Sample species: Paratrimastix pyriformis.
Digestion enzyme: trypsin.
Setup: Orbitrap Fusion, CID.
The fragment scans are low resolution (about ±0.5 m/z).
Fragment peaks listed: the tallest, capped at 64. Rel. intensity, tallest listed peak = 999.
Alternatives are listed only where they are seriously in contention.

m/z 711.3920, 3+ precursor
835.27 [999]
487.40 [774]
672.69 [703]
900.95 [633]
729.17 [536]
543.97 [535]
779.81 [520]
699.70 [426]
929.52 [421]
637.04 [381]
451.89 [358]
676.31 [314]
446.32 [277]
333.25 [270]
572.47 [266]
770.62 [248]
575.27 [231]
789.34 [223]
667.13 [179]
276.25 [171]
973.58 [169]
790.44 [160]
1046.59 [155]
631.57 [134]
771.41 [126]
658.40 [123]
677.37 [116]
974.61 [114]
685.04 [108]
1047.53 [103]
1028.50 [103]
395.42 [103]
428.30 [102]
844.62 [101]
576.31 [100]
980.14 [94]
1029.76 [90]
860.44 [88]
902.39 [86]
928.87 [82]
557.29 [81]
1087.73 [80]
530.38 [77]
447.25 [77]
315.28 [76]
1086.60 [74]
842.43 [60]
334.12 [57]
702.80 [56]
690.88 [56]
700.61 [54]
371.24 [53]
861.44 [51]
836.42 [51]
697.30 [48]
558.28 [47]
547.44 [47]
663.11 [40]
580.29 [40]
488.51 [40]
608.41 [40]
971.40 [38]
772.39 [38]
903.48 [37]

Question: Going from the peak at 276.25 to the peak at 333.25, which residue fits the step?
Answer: A residue mass of 57.02, that of glycine (G), matches the observed gap of 57.00.

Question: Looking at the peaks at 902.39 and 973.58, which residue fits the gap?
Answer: The peaks are 71.19 apart, matching alanine (A) with residue mass 71.04.

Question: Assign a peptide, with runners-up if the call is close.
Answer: [TMT6plex]-TAQMQLALGEALTELGTR
Assignment confidence: 0.99
Next best: none close

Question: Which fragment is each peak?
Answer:
276.25 y2+
333.25 y3+
446.32 y4+
575.27 y5+
676.31 y6+
860.44 y8+
1046.59 y10+
580.29 y11++
530.38 b3+
902.39 b6+
451.89 b6++
973.58 b7+
1086.60 b8+
543.97 b8++
572.47 b9++
637.04 b10++
729.17 b12++
779.81 b13++
900.95 b15++
315.28 y3-H2O+
428.30 y4-H2O+
557.29 y5-H2O+
658.40 y6-H2O+
842.43 y8-H2O+
770.62 b13-H2O++
835.27 b14-H2O++
395.42 y7++ or b5++
672.69 y13++ or b11++
789.34 y7+ or b5+
447.25 y4+ M+1
576.31 y5+ M+1
677.37 y6+ M+1
861.44 y8+ M+1
903.48 b6+ M+1
974.61 b7+ M+1
1047.53 y10+ M+1

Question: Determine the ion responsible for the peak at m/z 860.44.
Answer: The identity of the m/z 860.44 peak is y8+: the last 8 residues (ALTELGTR), charge 1+.

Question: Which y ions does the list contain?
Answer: y2, y3, y4, y5, y6, y8, y10 and y11.